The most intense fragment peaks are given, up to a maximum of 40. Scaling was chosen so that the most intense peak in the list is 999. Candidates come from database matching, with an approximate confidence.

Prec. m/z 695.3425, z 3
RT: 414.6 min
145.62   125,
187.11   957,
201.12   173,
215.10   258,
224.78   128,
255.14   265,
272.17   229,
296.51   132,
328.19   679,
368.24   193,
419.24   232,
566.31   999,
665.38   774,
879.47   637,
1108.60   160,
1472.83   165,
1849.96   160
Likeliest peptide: DVLMQDFQDIDVVFFPR (good)
Mods: none
Molecular formula: C96H142N22O28S
Calculated mass: 2083.0085 Da
Error: -1.3 ppm
Measured neutral mass: 2083.006 Da
Stretches of unproven order: D1-V2, M4-I10, D11-V12, P16-R17
Peak annotations: 566.31: y4; 187.11: a2; 665.38: y5; 328.19: b3; 879.47: y7; 255.14: y2-NH3; 215.10: b2; 419.24: y3; 272.17: y2

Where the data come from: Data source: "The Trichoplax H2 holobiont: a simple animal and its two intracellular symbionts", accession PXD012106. Organism of origin: Trichoplax sp. H2. Recorded for this sample: material: whole animals. Cleavage enzyme: trypsin. Spectra were acquired by HCD fragmentation; the instrument was Q Exactive.